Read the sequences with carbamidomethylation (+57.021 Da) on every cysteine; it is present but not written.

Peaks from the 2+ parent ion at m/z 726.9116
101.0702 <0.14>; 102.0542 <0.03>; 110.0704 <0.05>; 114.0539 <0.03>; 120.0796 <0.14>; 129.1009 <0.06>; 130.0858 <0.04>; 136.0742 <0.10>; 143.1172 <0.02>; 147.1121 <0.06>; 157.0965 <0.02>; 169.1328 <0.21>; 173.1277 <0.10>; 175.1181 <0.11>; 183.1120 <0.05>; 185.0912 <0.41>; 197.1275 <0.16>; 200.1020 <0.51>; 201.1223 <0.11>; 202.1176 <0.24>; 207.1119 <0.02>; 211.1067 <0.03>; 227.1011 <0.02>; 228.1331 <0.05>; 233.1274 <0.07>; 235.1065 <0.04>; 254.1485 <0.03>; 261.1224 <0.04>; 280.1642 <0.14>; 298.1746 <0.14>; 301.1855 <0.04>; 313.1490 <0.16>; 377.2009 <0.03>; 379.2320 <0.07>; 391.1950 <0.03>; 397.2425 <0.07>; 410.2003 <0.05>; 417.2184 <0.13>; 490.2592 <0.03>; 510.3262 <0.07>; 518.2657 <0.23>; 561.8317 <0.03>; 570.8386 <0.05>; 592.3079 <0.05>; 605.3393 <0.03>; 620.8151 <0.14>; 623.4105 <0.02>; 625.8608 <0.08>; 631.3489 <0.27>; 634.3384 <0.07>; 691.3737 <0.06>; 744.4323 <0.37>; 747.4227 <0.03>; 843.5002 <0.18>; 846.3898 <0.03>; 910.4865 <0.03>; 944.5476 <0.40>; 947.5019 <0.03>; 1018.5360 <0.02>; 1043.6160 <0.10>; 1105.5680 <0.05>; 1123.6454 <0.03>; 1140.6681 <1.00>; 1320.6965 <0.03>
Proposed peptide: [Acetyl]-AAQPVTVLITGANR
Confidence: 99%
Calculated mass: 1451.8096 Da; Backbone bonds with an ion: 11 of 13; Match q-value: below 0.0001
Peak annotations:
101.0702 <0.14> (imm(Q)); 102.0542 <0.03> (unknown); 110.0704 <0.05> (unknown); 114.0539 <0.03> (b1); 120.0796 <0.14> (unknown); 129.1009 <0.06> (unknown); 130.0858 <0.04> (unknown); 136.0742 <0.10> (unknown); 143.1172 <0.02> (unknown); 147.1121 <0.06> (unknown); 157.0965 <0.02> (a2); 169.1328 <0.21> (int(PV-28)); 173.1277 <0.10> (int(VT-28)); 175.1181 <0.11> (y1); 183.1120 <0.05> (int(VT-18)); 185.0912 <0.41> (b2); 197.1275 <0.16> (int(PV)); 200.1020 <0.51> (int(AQ)); 201.1223 <0.11> (int(VT)); 202.1176 <0.24> (unknown); 207.1119 <0.02> (unknown); 211.1067 <0.03> (unknown); 227.1011 <0.02> (unknown); 228.1331 <0.05> (unknown); 233.1274 <0.07> (unknown); 235.1065 <0.04> (unknown); 254.1485 <0.03> (unknown); 261.1224 <0.04> (unknown); 280.1642 <0.14> (int(PVT-18)); 298.1746 <0.14> (int(PVT)); 301.1855 <0.04> (unknown); 313.1490 <0.16> (b3); 377.2009 <0.03> (unknown); 379.2320 <0.07> (unknown); 391.1950 <0.03> (unknown); 397.2425 <0.07> (int(PVTV)); 410.2003 <0.05> (b4); 417.2184 <0.13> (y4); 490.2592 <0.03> (unknown); 510.3262 <0.07> (int(PVTVL)); 518.2657 <0.23> (y5); 561.8317 <0.03> (y11-18^2); 570.8386 <0.05> (y11^2); 592.3079 <0.05> (b6-18); 605.3393 <0.03> (unknown); 620.8151 <0.14> (unknown); 623.4105 <0.02> (int(PVTVLI)); 625.8608 <0.08> (y12-18^2); 631.3489 <0.27> (y6); 634.3384 <0.07> (unknown); 691.3737 <0.06> (b7-18); 744.4323 <0.37> (y7); 747.4227 <0.03> (unknown); 843.5002 <0.18> (y8); 846.3898 <0.03> (unknown); 910.4865 <0.03> (unknown); 944.5476 <0.40> (y9); 947.5019 <0.03> (unknown); 1018.5360 <0.02> (unknown); 1043.6160 <0.10> (y10); 1105.5680 <0.05> (unknown); 1123.6454 <0.03> (y11-17); 1140.6681 <1.00> (y11); 1320.6965 <0.03> (unknown)

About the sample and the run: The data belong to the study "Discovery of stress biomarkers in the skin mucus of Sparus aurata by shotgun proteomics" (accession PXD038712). Biological source: Sparus aurata. Sample conditions: material: skin mucus; treatment: hypoxia. Digestion of the proteins employed trypsin. Spectrometer: Q Exactive.